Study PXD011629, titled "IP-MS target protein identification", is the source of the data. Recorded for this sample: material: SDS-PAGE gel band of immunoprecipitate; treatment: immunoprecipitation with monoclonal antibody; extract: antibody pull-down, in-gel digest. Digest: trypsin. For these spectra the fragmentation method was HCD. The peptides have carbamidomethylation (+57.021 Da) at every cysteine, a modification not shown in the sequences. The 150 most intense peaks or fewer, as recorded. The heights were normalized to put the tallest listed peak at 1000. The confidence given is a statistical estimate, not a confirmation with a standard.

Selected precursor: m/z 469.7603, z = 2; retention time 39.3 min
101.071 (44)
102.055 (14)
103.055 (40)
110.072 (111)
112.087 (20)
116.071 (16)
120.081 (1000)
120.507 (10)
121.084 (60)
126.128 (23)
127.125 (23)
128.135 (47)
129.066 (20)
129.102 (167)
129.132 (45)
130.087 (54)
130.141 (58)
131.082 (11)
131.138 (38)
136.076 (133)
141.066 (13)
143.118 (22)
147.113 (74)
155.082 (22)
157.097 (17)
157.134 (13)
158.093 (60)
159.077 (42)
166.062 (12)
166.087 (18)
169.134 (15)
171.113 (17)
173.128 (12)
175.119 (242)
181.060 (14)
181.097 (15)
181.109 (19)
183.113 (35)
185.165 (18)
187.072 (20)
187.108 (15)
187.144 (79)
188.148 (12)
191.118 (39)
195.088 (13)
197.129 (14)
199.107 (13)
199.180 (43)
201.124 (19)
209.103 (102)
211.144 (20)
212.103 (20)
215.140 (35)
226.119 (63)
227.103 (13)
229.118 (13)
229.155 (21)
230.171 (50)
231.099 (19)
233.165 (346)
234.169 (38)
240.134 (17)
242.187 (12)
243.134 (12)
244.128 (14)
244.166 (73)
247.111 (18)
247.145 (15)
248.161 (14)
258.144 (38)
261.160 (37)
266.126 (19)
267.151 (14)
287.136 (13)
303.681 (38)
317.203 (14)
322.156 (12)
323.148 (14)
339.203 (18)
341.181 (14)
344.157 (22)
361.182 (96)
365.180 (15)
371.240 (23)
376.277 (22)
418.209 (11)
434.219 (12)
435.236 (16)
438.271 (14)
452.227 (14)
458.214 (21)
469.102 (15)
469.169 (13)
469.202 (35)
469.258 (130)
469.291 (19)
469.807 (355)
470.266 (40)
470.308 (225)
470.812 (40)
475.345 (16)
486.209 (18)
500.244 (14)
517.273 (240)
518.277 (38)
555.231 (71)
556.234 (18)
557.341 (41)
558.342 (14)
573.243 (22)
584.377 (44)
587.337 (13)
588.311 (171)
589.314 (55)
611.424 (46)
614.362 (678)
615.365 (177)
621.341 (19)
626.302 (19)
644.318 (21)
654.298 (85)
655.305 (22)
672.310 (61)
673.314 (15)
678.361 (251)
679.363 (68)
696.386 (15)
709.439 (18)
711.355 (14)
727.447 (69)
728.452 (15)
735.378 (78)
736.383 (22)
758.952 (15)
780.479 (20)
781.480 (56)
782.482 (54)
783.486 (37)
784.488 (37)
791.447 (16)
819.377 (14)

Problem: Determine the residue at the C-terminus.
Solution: R, arginine.

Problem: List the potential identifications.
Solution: FLGSVIM[Oxidation]R (confidence 0.99)

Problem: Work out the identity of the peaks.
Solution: 175.119: y1 | 322.156: y2 | 435.236: y3 | 621.341: y5 | 678.361: y6 | 791.447: y7 | 261.160: b2 | 158.093: y1-NH3 | 371.240: y3-CH4SO | 418.209: y3-NH3 | 470.308: y4-CH4SO | 557.341: y5-CH4SO | 614.362: y6-CH4SO | 727.447: y7-CH4SO | 233.165: a2 | 226.119: internal GSV-H2O | 240.134: internal LGS-H2O | 244.128: internal GSV | 258.144: internal LGS | 112.087: imm. R-NH3 | 120.081: imm. F | 121.084: imm. F M+1 | 234.169: a2 M+1 | 558.342: y5-CH4SO M+1 | 615.365: y6-CH4SO M+1 | 679.363: y6 M+1 | 728.452: y7-CH4SO M+1